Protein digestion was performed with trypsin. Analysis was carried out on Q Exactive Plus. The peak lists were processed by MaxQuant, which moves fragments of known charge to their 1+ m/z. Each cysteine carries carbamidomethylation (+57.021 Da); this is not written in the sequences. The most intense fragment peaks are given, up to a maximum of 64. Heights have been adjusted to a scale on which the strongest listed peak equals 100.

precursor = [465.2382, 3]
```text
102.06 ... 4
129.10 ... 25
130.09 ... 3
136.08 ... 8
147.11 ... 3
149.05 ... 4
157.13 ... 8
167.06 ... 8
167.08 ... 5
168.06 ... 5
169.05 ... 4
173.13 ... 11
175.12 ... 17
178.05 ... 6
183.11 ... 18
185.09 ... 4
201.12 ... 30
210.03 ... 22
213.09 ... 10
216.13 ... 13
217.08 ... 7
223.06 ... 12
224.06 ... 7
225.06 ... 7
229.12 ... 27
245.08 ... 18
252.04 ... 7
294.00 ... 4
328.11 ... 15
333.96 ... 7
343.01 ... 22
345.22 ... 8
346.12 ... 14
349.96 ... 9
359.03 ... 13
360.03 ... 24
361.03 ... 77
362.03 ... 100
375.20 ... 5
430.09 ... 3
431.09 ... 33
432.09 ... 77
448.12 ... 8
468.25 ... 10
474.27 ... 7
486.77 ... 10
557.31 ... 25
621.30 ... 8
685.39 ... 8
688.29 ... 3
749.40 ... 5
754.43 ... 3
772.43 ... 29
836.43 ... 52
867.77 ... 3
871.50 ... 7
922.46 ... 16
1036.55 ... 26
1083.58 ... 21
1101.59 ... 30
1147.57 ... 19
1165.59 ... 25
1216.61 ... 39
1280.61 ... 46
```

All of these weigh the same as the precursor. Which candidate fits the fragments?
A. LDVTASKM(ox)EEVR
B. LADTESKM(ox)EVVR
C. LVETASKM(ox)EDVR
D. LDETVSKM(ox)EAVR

The answer is D, LDETVSKM(ox)EAVR.

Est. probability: 0.99
Fragment annotation: 175.12 -> y1, 345.22 -> y3, 474.27 -> y4, 621.30 -> y5, 749.40 -> y6, 375.20 -> y6 2+, 836.43 -> y7, 468.25 -> y8 2+, 1036.55 -> y9, 1165.59 -> y10, 1280.61 -> y11, 229.12 -> b2, 557.31 -> y5-CH4SO, 772.43 -> y7-CH4SO, 871.50 -> y8-CH4SO, 1101.59 -> y10-CH4SO, 1147.57 -> y10-H2O, 1216.61 -> y11-CH4SO, 201.12 -> a2, 328.11 -> int. DET-H2O, 346.12 -> int. DET, 102.06 -> immonium E